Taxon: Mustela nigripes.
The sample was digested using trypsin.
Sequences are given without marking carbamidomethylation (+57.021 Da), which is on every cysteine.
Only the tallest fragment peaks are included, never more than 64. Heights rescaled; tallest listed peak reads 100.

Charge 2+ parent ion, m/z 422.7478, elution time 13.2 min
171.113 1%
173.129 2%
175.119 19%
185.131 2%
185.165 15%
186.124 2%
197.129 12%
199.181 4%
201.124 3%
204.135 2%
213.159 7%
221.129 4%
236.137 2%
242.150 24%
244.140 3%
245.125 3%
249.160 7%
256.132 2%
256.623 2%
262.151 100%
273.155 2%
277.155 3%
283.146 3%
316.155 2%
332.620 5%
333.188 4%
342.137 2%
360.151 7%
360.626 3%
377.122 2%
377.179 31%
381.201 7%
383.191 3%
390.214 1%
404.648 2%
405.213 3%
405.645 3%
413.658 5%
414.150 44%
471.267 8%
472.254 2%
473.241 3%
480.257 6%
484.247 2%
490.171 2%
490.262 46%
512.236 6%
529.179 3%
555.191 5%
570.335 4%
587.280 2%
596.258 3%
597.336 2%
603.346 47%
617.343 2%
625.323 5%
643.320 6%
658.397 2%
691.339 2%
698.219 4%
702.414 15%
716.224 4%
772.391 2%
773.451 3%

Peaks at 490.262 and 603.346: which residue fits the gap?
Gap of 113.084 observed, consistent with residue mass 113.084 for leucine or isoleucine (L/I).

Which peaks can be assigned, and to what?
int(AV) at 171.113, y1 at 175.119, int(VL-28) at 185.165, int(VL) at 213.159, b3 at 242.150, y2-18 at 244.140, y2-17 at 245.125, y2 at 262.151, y3-17 at 360.151, y3 at 377.179, y4-18 at 472.254, y4 at 490.262, y5 at 603.346, y6 at 702.414, y7 at 773.451

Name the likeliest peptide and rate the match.
AAVLIN[+0.9840]SR
Chance of being right: 99%
Could also be: n/a